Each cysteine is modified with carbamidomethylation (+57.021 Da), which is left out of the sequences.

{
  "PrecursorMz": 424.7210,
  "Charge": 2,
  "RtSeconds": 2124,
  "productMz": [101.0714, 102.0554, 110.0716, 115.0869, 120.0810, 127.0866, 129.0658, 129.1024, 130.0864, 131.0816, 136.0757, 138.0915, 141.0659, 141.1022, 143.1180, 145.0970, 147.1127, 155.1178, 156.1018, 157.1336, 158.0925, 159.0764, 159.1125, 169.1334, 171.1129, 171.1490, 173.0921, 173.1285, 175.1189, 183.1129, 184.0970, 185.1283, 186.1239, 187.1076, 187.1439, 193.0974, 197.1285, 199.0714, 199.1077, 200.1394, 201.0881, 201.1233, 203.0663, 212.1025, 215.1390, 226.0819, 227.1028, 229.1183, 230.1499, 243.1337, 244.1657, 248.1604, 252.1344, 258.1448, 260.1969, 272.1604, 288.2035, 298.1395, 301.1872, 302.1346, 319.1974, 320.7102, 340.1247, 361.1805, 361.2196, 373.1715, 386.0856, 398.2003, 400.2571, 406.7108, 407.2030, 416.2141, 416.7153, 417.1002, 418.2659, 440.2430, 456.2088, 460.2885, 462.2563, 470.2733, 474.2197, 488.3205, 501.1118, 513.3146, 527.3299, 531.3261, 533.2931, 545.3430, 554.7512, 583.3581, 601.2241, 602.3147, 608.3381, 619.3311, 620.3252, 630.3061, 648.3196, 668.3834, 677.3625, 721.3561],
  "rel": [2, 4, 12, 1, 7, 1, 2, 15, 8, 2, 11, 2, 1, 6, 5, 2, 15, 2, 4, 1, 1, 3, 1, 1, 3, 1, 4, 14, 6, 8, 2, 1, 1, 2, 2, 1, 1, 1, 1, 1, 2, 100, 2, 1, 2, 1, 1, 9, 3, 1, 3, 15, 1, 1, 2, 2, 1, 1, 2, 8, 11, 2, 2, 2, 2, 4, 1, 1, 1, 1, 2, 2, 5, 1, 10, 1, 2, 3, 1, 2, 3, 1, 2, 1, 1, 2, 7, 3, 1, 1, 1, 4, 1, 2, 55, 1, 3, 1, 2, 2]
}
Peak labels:
* 147.1127 = y1+
* 248.1604 = y2+
* 319.1974 = y3+
* 418.2659 = y4+
* 533.2931 = y5+
* 620.3252 = y6+
* 229.1183 = b2+
* 129.1024 = y1-H2O+
* 130.0864 = y1-NH3+
* 230.1499 = y2-H2O+
* 301.1872 = y3-H2O+
* 400.2571 = y4-H2O+
* 258.1448 = y5-H2O++
* 602.3147 = y6-H2O+
* 298.1395 = b3-H2O+
* 201.1233 = a2+
* 143.1180 = VA-CO internal
* 145.0970 = AT-CO internal
* 171.1129 = VA internal
* 173.0921 = AT internal
* 203.0663 = SD internal
* 272.1604 = VAT internal
* 302.1346 = SDV internal
* 373.1715 = SDVA internal
ID: N(deam)LSDVATK (confidence 99%)
Modified residues: deamidation on N1 | Formula: C35H61N9O15 | Calculated monoisotopic mass: 847.4287 Da | Explained intensity: 61% | Bonds covered: 6 of 7 | Protein match: Junction plakoglobin (JUP, P14923) | Protein positions: 378-385 | Species: Homo sapiens | Neutral mass: 847.427 Da | Order not shown by the fragments: N1-L2

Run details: Sample: Homo sapiens. Experimental condition: material: saliva; clinical group: healthy; fraction: 8. Proteolysis was carried out with trypsin. These are HCD spectra.